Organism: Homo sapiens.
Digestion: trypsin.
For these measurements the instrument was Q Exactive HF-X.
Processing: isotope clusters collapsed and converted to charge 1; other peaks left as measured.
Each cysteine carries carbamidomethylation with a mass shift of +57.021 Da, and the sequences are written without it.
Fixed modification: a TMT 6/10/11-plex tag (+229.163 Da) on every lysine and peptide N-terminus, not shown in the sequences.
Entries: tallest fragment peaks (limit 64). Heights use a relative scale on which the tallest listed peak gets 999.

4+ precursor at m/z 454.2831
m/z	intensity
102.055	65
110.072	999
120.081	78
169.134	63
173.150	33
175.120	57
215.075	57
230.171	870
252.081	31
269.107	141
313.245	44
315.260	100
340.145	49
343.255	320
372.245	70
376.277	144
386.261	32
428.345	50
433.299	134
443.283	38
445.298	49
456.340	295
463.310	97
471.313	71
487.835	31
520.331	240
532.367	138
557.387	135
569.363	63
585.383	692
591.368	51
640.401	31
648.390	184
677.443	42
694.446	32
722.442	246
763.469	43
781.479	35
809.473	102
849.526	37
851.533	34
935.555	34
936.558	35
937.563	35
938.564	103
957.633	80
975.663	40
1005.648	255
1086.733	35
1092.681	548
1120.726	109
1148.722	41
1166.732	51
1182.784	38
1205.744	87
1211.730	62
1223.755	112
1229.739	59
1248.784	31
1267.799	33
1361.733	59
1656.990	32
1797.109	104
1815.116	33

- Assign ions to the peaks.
  immonium E = 102.055 | immonium H = 110.072 | intact tag = 230.171 | a1+ = 315.260 | b1+ = 343.255 | y1+ = 376.277 | a2+ = 428.345 | y2-H2O+ = 445.298 | b2+ = 456.340 | y2+ = 463.310 | y3+ = 520.331 | a3+ = 557.387 | b3+ = 585.383 | y4+ = 591.368 | y5+ = 648.390 | a4+ = 694.446 | b4+ = 722.442 | a5+ = 781.479 | b5+ = 809.473 | y6+ = 1005.648 | y7+ = 1092.681 | b6-H2O+ = 1148.722 | b6+ = 1166.732 | b7-H2O+ = 1205.744 | y8-H2O+ = 1211.730 | b7+ = 1223.755 | y8+ = 1229.739

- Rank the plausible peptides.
  LLEHSKGAGSK, probability 0.99